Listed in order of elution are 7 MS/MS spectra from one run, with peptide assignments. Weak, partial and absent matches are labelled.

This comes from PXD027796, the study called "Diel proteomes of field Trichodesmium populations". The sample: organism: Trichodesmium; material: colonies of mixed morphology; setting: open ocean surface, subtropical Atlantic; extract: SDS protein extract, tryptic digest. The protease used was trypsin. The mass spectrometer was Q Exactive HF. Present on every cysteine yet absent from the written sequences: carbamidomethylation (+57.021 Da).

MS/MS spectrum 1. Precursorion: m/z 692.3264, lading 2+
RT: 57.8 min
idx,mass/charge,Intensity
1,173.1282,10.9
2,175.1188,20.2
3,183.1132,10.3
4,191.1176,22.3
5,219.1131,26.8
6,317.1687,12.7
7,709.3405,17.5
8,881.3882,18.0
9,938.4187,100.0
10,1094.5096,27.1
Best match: AFAGVGGDSSGTTTR
Confidence in the match: strong, 90%
Ion assignments: y1+ 175.1188, a2+ 191.1176, b2+ 219.1131, y7+ 709.3405, y9+ 881.3882, y10+ 938.4187, y12+ 1094.5096

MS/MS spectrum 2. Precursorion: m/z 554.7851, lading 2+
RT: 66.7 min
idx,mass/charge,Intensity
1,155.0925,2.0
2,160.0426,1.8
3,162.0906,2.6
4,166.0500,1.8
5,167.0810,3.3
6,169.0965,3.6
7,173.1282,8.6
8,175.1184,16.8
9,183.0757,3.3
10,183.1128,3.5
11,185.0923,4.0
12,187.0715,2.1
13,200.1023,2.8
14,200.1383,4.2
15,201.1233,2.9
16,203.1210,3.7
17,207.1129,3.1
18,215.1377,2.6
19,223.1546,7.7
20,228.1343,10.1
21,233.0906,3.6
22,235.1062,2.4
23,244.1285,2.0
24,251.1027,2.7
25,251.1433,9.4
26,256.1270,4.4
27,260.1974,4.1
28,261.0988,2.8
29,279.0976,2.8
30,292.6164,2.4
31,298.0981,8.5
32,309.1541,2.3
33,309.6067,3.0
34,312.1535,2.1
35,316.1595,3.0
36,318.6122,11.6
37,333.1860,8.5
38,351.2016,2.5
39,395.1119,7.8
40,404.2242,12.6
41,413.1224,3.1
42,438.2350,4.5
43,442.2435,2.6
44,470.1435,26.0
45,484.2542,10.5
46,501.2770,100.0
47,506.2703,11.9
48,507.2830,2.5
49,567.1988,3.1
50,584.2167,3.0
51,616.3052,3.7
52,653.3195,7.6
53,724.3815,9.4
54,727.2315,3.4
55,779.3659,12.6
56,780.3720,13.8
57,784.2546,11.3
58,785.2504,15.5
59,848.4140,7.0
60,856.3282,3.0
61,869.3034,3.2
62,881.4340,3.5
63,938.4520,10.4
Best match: unidentified

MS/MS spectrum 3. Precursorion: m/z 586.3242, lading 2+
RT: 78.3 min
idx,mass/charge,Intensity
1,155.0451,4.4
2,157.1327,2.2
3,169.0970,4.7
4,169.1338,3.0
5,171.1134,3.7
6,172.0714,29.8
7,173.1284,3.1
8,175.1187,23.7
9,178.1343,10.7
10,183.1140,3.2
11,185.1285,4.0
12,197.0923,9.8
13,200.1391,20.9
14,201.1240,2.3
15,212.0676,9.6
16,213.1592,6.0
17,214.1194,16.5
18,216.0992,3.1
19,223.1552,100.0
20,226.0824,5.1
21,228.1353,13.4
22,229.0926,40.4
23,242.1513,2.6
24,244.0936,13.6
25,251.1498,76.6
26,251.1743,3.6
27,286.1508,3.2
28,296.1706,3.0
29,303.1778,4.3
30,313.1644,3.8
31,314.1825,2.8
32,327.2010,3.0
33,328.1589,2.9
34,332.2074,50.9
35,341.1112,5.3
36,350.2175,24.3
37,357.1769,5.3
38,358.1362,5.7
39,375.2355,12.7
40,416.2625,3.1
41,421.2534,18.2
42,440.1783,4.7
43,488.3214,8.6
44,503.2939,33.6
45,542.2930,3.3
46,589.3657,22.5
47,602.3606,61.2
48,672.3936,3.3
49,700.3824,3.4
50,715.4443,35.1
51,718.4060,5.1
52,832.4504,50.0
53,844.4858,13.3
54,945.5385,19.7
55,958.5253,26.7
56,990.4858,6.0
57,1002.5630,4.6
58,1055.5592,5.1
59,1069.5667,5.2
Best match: VNNEIVSIQR
Confidence in the match: very strong, 99%
Ion assignments: y1+ 175.1187, b2-NH3+ 197.0923, b2+ 214.1194, y2-NH3+ 286.1508, y2+ 303.1778, b3+ 328.1589, int(NEI) 357.1769, int(NNE) 358.1362, y3+ 416.2625, b4-NH3+ 440.1783, y4+ 503.2939, y5+ 602.3606, y6+ 715.4443, y7+ 844.4858, y8+ 958.5253, y9-NH3+ 1055.5592
Likely interfering peptide: NGGINETITVR [z=2] - b2+ 172.0714, b3+ 229.0926, y3+ 375.2355, y4+ 488.3214, y5+ 589.3657, y6+ 718.4060, y7+ 832.4504, y8+ 945.5385

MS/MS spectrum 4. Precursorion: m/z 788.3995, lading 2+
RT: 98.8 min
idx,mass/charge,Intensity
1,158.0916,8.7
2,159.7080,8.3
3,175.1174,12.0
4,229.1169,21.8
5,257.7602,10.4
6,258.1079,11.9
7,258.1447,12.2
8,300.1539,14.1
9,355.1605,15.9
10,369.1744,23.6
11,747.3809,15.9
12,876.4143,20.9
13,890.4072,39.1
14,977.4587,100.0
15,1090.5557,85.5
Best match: LDASVLTETGQNTAR
Confidence in the match: very strong, 99%
Ion assignments: y1-NH3+ 158.0916, y1+ 175.1174, b2+ 229.1169, int(ASV) 258.1447, b3+ 300.1539, b4-H2O+ 369.1744, y7+ 747.3809, y8+ 876.4143, y9+ 977.4587, y10+ 1090.5557

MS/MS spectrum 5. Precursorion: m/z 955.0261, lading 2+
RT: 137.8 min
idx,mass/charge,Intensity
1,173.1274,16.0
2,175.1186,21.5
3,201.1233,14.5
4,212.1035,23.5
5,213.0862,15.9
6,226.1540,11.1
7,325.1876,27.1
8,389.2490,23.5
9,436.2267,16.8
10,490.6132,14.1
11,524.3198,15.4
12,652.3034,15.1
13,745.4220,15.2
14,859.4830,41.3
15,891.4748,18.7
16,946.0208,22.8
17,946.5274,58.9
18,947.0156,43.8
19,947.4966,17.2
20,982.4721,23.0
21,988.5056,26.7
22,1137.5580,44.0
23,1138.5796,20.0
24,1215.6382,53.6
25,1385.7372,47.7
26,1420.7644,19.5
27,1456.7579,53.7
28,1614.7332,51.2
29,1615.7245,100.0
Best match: KPNLAGLNLENAGVETLR
Confidence in the match: strong, 90%
Ion assignments: y1+ 175.1186, int(PN) 212.1035, b2+ 226.1540, int(PNL) 325.1876, y3+ 389.2490, b5+ 524.3198, y7+ 745.4220, precursor-H2O++ 946.0208, precursor-NH3++ 946.5274, y9+ 988.5056, y11+ 1215.6382, y13+ 1385.7372, y14+ 1456.7579

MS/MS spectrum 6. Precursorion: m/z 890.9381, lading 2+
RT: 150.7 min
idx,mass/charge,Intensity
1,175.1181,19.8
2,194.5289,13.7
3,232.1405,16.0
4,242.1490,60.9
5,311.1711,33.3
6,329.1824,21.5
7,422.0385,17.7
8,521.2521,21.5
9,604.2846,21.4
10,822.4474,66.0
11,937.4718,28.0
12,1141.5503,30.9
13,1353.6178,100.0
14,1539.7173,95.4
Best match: IQSVSDDVDYLNSIGR
Confidence in the match: strong, 90%
Ion assignments: y1+ 175.1181, y2+ 232.1405, b2+ 242.1490, b3-H2O+ 311.1711, b3+ 329.1824, y7+ 822.4474, y8+ 937.4718, y12+ 1353.6178, y14+ 1539.7173

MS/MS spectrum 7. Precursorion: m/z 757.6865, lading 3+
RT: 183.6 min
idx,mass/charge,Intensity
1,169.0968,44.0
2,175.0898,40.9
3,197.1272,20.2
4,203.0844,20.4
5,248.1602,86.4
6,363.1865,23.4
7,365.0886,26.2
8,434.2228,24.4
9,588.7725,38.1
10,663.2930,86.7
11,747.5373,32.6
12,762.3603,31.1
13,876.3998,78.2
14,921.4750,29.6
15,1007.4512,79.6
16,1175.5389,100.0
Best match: AMFNDGVLTFPAMNVNDADTK
Confidence in the match: strong, 90%
Ion assignments: int(PA) 169.0968, a2+ 175.0898, b2+ 203.0844, y2+ 248.1602, y3+ 363.1865, y4+ 434.2228, y6+ 663.2930, y7+ 762.3603, y8+ 876.3998, y9+ 1007.4512, y11+ 1175.5389